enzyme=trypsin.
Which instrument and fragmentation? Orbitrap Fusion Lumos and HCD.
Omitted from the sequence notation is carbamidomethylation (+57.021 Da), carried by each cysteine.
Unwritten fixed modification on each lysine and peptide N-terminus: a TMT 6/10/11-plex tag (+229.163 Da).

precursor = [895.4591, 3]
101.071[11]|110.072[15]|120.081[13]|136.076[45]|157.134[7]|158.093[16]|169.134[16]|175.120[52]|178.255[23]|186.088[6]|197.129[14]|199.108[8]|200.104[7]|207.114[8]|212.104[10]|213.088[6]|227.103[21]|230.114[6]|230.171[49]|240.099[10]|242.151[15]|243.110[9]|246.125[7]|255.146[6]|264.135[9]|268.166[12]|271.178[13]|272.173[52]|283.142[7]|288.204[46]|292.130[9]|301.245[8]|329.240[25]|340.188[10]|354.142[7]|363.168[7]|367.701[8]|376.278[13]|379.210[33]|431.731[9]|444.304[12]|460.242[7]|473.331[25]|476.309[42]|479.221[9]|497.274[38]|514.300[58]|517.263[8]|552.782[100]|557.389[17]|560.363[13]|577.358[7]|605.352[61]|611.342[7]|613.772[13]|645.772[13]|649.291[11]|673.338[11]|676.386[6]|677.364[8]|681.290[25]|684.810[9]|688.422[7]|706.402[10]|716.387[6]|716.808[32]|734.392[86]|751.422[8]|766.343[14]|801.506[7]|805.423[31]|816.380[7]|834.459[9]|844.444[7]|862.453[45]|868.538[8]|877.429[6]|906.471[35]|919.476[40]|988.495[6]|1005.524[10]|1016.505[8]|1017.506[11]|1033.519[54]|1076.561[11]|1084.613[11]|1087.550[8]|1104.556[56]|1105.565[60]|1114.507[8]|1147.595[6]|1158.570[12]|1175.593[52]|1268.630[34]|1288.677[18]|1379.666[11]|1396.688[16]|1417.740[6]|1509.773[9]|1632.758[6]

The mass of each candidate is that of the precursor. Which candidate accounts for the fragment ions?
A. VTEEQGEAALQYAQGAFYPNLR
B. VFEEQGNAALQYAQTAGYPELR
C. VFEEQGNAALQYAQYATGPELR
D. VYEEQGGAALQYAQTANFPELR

VFEEQGNAALQYAQTAGYPELR (B). b and y ion matches: 4 for A, 20 for B, 18 for C and 4 for D.

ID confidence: very likely
Peak identities: y1 = 175.12, y2 = 288.20, y4 = 514.30, y5 = 677.36, y7 = 805.42, y8 = 906.47, y10 = 1105.57, y11 = 1268.63, y12 = 1396.69, y13 = 1509.77, b1 = 329.24, b2 = 476.31, b3 = 605.35, b4 = 734.39, b5 = 862.45, b6 = 919.48, b7 = 1033.52, b8 = 1104.56, b9 = 1175.59, b10 = 1288.68, y1-17 = 158.09, y2-17 = 271.18, y4-17 = 497.27, y9-17 = 1017.51, y10-18 = 1087.55, y12-17 = 1379.67, b4-18 = 716.39, b5-18 = 844.44, b9-17 = 1158.57, a1 = 301.25, a3 = 577.36, a4 = 706.40, a5 = 834.46, a7 = 1005.52, a8 = 1076.56, a9 = 1147.60, internal QG = 186.09, internal PE-28 = 199.11, internal AQ = 200.10, internal QT-18 = 212.10, internal PE = 227.10, internal QT = 230.11, internal LQ = 242.15, internal GNA = 243.11, internal QY-28 = 264.14, internal QY = 292.13, internal PEL = 340.19, internal QYA = 363.17, imm. Q = 101.07, imm. F = 120.08, imm. Y = 136.08, tag ion = 230.17